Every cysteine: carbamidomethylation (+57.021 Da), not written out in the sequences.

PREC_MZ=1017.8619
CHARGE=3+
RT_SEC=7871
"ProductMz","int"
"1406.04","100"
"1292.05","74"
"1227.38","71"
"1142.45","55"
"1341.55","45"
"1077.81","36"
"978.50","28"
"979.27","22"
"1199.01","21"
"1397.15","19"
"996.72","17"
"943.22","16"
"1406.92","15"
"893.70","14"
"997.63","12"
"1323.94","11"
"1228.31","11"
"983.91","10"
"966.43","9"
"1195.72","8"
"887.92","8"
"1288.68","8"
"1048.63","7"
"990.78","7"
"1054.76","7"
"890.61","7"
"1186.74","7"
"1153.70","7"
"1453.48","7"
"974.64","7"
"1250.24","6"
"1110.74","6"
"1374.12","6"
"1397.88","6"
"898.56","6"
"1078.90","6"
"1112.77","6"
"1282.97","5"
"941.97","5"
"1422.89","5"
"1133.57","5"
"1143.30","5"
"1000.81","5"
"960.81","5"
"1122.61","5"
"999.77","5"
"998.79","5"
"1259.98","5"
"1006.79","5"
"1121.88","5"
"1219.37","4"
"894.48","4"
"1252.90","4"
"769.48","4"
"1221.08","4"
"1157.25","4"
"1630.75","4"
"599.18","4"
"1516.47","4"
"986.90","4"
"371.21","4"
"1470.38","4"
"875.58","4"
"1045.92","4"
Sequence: no confident match

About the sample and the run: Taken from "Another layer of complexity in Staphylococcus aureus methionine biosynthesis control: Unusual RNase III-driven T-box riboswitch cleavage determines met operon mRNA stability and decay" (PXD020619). The specimen is from Staphylococcus aureus subsp. aureus str. Newman. Sample conditions: strain: Newman; material: cells; medium: chemically defined medium without methionine; treatment: methionine addition after methionine deprivation; dose: 10 mM methionine; time: 60 min after methionine addition; method: Orbitrap Elite, label-free. The proteins had been digested by trypsin. The technique used to fragment the peptides was CID. The fragment scans are low resolution (about ±0.5 m/z).